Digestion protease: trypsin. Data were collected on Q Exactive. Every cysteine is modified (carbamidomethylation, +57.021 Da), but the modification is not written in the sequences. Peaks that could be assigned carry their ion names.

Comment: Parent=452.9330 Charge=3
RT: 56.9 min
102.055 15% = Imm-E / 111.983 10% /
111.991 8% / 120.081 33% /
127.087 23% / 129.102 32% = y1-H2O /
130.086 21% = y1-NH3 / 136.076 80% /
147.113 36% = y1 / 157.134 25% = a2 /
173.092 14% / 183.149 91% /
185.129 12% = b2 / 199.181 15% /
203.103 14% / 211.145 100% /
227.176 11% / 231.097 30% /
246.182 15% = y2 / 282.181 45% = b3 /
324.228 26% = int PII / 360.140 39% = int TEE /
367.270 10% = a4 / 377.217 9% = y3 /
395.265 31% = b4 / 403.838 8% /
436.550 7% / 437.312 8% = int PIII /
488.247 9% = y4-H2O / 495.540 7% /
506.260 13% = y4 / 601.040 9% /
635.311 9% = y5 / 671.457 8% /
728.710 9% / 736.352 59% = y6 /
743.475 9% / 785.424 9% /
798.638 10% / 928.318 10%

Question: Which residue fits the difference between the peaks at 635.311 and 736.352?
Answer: gap=101.041; residue=threonine (T); residue mass=101.048

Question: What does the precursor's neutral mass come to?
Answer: First m/z − 1.00728, then × 3: 1355.777 Da.

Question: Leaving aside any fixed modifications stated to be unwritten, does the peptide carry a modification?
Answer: Nope.

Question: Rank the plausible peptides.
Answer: LAPIIITEEMVK - 99%

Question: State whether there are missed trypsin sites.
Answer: Missed cleavages: none.

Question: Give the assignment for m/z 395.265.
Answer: m/z 395.265 corresponds to b4, i.e. the first 4 residues (LAPI), charge 1+.